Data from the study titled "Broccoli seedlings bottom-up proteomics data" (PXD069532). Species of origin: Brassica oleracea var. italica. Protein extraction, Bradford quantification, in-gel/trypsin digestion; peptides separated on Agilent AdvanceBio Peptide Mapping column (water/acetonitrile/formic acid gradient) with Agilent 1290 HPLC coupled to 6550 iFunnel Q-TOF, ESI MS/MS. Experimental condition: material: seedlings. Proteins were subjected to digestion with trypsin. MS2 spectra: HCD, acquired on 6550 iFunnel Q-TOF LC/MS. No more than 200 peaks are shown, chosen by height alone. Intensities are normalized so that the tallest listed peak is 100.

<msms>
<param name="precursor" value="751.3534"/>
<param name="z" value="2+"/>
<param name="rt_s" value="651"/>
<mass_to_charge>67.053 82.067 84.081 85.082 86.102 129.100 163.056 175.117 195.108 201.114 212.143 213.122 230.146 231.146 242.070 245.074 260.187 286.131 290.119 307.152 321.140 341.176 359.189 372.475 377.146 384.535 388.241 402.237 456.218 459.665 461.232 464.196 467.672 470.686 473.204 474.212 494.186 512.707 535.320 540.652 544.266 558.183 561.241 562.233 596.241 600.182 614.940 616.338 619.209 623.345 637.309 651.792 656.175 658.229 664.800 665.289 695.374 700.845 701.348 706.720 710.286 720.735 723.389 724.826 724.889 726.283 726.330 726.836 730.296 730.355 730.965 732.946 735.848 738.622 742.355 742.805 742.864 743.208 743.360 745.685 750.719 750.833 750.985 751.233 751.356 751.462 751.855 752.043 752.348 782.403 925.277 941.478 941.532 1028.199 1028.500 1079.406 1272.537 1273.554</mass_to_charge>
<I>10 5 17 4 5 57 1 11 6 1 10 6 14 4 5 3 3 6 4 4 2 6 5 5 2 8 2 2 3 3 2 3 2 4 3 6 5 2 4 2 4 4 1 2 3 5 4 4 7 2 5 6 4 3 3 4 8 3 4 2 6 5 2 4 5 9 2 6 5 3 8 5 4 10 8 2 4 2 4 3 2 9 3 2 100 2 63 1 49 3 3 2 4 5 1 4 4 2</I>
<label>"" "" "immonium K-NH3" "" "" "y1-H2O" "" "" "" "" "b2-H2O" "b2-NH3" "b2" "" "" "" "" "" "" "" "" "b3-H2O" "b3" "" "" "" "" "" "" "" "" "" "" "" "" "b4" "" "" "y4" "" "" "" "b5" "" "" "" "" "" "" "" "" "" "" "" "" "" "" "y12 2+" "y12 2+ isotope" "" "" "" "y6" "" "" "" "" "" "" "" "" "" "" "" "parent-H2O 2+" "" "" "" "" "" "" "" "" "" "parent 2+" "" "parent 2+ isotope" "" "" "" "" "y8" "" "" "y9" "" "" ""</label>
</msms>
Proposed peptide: TKEDSSMTSFQIK
How sure: 0.99
Modifications: none; Theoretical neutral mass: 1500.7130 Da; Error: -13.8 ppm; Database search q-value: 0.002; Protein match: Uncharacterized protein (BOLC9T55136H, A0A3P6DF70); Residues: 135-147; Order taken from the database: S6-M7, T8-S9, F10-K13